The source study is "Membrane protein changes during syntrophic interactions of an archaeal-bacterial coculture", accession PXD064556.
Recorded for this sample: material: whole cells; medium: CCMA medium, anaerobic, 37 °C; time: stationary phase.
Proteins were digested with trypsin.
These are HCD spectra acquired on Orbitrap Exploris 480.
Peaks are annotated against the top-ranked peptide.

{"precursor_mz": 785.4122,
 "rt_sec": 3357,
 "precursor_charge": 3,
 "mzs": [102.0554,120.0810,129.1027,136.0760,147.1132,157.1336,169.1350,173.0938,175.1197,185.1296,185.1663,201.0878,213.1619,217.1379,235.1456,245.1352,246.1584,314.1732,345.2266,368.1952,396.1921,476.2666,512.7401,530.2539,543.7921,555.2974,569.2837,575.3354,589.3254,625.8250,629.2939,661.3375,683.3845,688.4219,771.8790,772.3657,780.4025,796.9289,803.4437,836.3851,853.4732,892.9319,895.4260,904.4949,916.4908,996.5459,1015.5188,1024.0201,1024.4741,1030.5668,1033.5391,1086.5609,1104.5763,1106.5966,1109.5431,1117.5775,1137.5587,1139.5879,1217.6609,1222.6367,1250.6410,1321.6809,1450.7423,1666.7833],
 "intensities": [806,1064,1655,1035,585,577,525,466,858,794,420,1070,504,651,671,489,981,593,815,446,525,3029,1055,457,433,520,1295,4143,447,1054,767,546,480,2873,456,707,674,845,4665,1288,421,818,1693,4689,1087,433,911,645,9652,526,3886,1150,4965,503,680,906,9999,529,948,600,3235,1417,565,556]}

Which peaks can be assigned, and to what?
imm E	102.06
internal LA-CO	157.13
internal AE-CO	173.09
y1	175.12
internal LA	185.13
internal IV-CO	185.17
internal AE	201.09
internal IV	213.16
y2	246.16
internal LAE	314.17
y3	345.23
a4	368.20
b4	396.19
y4	476.27
b9 2+	512.74
y10-H2O 2+	543.79
b10 2+	569.28
y5	575.34
b11 2+	625.83
b12 2+	661.34
y6	688.42
b7	780.40
y7	803.44
b8	895.43
y8	904.49
y9-H2O	1015.52
b9	1024.47
y9	1033.54
y10-H2O	1086.56
y10	1104.58
b10	1137.56
y11	1217.66
b11	1250.64
b12	1321.68

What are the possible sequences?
{"[-17.0265]-QNAVDRLDEILAETDIVMVAR": "99%"}